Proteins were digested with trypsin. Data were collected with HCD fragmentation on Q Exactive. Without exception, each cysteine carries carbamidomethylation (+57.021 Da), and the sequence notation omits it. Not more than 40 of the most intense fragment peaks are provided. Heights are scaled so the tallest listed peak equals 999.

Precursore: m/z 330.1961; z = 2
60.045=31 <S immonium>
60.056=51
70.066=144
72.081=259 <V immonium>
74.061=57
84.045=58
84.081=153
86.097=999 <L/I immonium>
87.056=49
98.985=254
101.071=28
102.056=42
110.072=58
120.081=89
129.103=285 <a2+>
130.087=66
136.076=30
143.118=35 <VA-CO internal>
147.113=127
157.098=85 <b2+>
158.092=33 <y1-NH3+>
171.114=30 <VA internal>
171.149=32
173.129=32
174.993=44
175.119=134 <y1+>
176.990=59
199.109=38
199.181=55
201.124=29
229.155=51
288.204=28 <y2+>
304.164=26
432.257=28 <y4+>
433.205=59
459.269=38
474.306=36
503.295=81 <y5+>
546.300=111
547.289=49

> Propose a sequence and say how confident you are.
GVASGLR
Posterior probability: 95%

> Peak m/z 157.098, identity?
At m/z 157.098 the ion is b2+, which denotes the first 2 residues (GV), charge 1+.

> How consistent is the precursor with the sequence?
The error is +2.2 ppm, given a calculated m/z of 330.1954.

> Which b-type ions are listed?
b2.

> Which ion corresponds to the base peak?
Ion L/I immonium is the peak at m/z 86.097: the immonium ion of leucine or isoleucine.